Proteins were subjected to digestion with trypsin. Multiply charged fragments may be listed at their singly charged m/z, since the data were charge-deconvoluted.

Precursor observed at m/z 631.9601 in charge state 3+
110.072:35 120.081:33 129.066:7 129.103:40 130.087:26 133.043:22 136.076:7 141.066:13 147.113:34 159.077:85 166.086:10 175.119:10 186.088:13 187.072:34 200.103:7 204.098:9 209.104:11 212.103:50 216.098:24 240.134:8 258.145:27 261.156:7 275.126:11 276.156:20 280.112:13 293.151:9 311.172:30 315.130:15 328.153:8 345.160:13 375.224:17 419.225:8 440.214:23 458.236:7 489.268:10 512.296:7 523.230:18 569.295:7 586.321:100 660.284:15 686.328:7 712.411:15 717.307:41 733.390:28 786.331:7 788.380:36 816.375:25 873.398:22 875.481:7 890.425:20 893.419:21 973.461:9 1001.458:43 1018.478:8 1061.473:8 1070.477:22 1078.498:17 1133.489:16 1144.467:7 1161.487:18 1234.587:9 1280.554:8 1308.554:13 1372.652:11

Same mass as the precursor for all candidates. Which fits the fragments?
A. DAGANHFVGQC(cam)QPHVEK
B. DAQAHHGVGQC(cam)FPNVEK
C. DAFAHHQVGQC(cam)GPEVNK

The peptide is DAQAHHGVGQC(cam)FPNVEK (B).

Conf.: 99%
Annotation:
mz,ion
586.321,y5
159.077,a2
212.103,internal-PN
1001.458,b10
717.307,b7
129.103,y1-18
788.380,a8
110.072,immonium H
147.113,y1
187.072,b2
120.081,immonium F
311.172,internal-PNV
733.390,y6
258.145,y2-18
130.087,y1-17
816.375,b8
440.214,internal-PNVE
873.398,b9
133.043,immonium C(cam)
893.419,y7
276.156,y2
523.230,b5
1161.487,b11
1078.498,y9
375.224,y3
1133.489,a11
660.284,b6
315.130,b3
1308.554,b12
186.088,internal-GQ
209.104,internal-AH
275.126,internal-HH
489.268,y4
973.461,a10
1234.587,y11
1061.473,y9-17
1280.554,a12
569.295,y5-17
1144.467,b11-17
686.328,y12^2+
200.103,internal-AQ